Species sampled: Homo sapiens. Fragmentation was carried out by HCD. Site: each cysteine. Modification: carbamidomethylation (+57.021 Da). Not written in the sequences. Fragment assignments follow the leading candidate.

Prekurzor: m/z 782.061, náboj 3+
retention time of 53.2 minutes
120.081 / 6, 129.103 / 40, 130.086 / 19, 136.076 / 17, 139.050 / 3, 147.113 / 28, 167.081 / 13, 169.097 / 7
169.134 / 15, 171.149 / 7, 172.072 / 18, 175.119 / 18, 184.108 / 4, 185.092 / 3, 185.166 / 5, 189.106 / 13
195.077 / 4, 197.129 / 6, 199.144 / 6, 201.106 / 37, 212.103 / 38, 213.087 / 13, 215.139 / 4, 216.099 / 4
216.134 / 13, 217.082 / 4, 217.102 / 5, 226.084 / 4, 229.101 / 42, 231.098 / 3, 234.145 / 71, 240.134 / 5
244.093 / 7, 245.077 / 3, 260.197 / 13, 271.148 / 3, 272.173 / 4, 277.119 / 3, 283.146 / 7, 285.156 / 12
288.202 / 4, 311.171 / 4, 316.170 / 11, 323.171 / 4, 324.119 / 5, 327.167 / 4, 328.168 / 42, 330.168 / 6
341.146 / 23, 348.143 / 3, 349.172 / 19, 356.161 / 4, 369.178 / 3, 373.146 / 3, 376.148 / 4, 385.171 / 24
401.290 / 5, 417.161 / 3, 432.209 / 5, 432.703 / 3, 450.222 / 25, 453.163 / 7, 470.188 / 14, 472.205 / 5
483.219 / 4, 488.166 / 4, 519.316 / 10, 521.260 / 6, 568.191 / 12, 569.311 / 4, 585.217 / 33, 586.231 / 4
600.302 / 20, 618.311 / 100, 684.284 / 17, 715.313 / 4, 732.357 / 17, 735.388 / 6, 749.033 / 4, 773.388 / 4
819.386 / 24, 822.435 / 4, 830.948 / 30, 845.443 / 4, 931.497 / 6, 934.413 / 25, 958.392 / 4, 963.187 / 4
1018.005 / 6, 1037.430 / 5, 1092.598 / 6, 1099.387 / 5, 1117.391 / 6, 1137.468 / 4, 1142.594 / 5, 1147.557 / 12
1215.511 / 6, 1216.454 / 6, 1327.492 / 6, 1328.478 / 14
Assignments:
  147.113 y1
  234.145 y2
  349.172 y3
  450.222 y4
  521.260 y5
  618.311 y6
  732.357 y7
  819.386 y8
  934.413 y9
  129.103 y1-H2O
  130.086 y1-NH3
  216.134 y2-H2O
  432.209 y4-H2O
  217.102 y4-NH3^2+
  600.302 y6-H2O
  385.171 PATD internal
  472.205 PATDS internal
Putative IDs:
#1 (ac)-PIVLEGKCLVVCDSNPATDSK: high, 90%
Elemental formula: C99H166N26O35S2
Cleavages seen: 9 of 20
Protein: Cerebellin-4 (CBLN4, Q9NTU7)
Location: 33-53
Protein's organism: Homo sapiens
Precursor neutral mass: 2343.161 Da
Residues whose order the peaks leave open: P1-C12